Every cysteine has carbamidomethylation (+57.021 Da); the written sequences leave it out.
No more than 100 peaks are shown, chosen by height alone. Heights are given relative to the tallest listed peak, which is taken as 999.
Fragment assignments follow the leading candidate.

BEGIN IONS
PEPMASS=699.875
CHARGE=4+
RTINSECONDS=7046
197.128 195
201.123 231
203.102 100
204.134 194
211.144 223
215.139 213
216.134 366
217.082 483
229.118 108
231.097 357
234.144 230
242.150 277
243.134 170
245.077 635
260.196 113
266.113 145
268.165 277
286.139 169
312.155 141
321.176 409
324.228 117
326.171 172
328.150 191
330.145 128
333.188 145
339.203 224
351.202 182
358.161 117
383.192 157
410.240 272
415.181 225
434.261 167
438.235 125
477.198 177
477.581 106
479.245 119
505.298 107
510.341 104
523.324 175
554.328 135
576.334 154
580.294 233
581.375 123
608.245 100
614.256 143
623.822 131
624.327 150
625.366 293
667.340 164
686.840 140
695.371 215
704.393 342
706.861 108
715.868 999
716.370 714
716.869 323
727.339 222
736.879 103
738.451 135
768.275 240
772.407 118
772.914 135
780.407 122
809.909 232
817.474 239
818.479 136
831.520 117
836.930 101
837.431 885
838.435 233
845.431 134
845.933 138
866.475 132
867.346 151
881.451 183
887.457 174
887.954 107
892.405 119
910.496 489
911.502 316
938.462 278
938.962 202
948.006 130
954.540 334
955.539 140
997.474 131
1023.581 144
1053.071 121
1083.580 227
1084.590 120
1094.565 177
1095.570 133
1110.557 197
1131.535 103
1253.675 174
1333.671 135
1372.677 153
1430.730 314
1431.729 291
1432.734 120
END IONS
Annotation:
y2 +SK	234.144
y3 +S	321.176
y4 +L	434.261
y5 +A	505.298
y6 +A	576.334
y7 +Q	704.393
y8 +I	817.474
y9 +H	954.540
y10 +E	1083.580
y11++ +Y	623.822
y12 +S	1333.671
y12++	667.340
y13 +P	1430.730
y13++	715.868
y13+++	477.581
y14++ +L	772.407
y15++ +E	836.930
y16++ +T	887.457
b2 +SK	216.134
b5++ +PAV	242.150
b6 +A	554.328
b7 +A	625.366
b8 +L	738.451
b10 +GD	910.496
b11 +L	1023.581
b13 +TE	1253.675
y13-H2O++	706.861
prec-H2O++++	695.371
int(PAV)	268.165
int(LGD)	286.139
int(PAVA)	339.203
int(PAVAA)	410.240
int(PSYE)	477.198
int(PAVAAL)	523.324
int(PSYEH)	614.256
int(PSYEHI)	727.339
y11++ iso1	624.327
y13++ iso1	716.370
y13++ iso2	716.869
y14++ iso1	772.914
y8 iso1	818.479
y16++ iso1	887.954
b10 iso1	911.502
y9 iso1	955.539
y10 iso1	1084.590
y13 iso1	1431.729
y13 iso2	1432.734
Peptide call: SKPAVAALGDLTELPSYEHIQAALSSK
Match confidence: 99%
Mods: none; Molecular formula: C124H202N32O41; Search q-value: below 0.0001

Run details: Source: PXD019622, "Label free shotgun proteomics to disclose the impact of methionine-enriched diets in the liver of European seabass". This sample is of Dicentrarchus labrax origin. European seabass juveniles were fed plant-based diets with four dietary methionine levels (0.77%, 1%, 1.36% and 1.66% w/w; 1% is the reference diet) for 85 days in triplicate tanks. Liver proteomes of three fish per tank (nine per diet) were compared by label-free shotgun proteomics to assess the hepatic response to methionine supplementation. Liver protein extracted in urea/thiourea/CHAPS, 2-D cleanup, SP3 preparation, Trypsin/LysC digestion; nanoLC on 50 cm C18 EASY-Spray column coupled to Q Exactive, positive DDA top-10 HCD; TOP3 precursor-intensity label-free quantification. Digest: trypsin. Acquisition was done on Q Exactive.